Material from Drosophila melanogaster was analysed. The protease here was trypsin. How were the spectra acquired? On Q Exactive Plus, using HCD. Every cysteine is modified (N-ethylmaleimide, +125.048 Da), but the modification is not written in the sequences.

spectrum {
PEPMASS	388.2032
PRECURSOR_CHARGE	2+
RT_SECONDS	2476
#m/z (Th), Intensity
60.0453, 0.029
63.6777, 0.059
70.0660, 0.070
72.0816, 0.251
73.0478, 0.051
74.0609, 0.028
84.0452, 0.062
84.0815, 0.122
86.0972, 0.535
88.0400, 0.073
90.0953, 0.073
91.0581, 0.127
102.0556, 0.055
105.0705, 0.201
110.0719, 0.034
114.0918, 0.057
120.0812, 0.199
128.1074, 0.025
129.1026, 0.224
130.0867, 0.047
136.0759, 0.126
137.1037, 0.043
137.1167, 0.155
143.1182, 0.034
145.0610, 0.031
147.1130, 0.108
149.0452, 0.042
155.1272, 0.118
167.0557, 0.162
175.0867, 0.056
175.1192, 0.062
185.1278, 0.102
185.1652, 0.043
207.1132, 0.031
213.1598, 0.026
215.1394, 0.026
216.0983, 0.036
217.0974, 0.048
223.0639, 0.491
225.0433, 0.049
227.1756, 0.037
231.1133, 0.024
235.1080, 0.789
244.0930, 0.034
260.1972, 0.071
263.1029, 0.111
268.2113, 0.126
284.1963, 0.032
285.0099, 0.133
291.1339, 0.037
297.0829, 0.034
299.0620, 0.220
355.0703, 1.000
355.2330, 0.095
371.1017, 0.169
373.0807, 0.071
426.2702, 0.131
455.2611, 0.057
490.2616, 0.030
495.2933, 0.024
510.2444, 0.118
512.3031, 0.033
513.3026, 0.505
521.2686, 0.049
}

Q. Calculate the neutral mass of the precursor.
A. M = (m/z − 1.00728) × 2 = 774.392 Da.

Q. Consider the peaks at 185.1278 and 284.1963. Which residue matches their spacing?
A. The observed gap, 99.0685, agrees with the residue mass of valine (V), 99.0684.

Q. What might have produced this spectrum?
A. DFSAAVR[Label:13C(6)15N(4)] [0.99]

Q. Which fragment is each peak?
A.
235.1080: a2
513.3026: y5
72.0816: Imm-V
120.0812: Imm-F
426.2702: y4
263.1029: b2
185.1278: y1
355.2330: y3
88.0400: a1
284.1963: y2
60.0453: Imm-S
495.2933: y5-H2O